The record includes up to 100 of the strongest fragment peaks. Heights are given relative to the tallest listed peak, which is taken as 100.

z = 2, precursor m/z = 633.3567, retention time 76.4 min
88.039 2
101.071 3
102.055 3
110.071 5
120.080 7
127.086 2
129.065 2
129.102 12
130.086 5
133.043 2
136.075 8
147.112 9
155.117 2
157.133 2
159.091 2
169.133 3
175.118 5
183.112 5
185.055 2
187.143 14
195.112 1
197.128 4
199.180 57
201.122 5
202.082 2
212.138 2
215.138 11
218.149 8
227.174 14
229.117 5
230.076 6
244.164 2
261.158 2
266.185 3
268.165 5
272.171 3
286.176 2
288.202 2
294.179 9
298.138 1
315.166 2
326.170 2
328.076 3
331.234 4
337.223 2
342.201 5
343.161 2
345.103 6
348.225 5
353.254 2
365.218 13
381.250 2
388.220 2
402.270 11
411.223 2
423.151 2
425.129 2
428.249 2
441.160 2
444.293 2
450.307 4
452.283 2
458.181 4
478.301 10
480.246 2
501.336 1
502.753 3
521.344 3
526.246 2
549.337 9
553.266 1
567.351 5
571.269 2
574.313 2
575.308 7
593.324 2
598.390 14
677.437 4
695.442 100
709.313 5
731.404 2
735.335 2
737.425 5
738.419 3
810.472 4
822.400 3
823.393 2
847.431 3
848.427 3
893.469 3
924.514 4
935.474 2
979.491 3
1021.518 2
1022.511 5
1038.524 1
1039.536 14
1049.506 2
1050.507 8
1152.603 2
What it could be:
1. LLDNDPPVALAK | near certain
Chemical formula: C57H96N14O18
Monoisotopic mass: 1264.7027 Da
Precursor mass error: -3.0 ppm
Share of listed intensity explained: 65%
Bond coverage: 10 of 11
Protein: protein disulfide-isomerase (MEDL_14712, A0A8S3QTX6)
Residues: 265-276
Measured neutral mass: 1264.699 Da
Fragment assignments:
88.039	D immonium
129.102	y1-H2O
130.086	y1-NH3
147.112	y1
169.133	internal-PV-CO
195.112	internal-PP
197.128	internal-PV
199.180	a2
201.122	y2-NH3
202.082	internal-DN-CO
218.149	y2
227.174	b2
229.117	internal-LD
230.076	internal-DN
268.165	internal-PVA
294.179	internal-PPV
331.234	y3
342.201	b3
343.161	internal-LDN
345.103	internal-DND
348.225	y7++
365.218	internal-PPVA
381.250	internal-PVAL
402.270	y4
452.283	internal-PVALA
478.301	internal-PPVAL
501.336	y5
549.337	internal-PPVALA
571.269	b5
598.390	y6
695.442	y7
810.472	y8
924.514	y9
935.474	b9
1021.518	y10-H2O
1022.511	y10-NH3
1039.536	y10

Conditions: The sample is from Mytilus edulis. Recorded for this sample: material: digestive gland mitochondria; extract: phosphoprotein enrichment; treatment: hypoxia-reoxygenation (10 min anoxia, 15 min reoxygenation). The peptides come from proteins digested with trypsin. Instrument used: Q Exactive.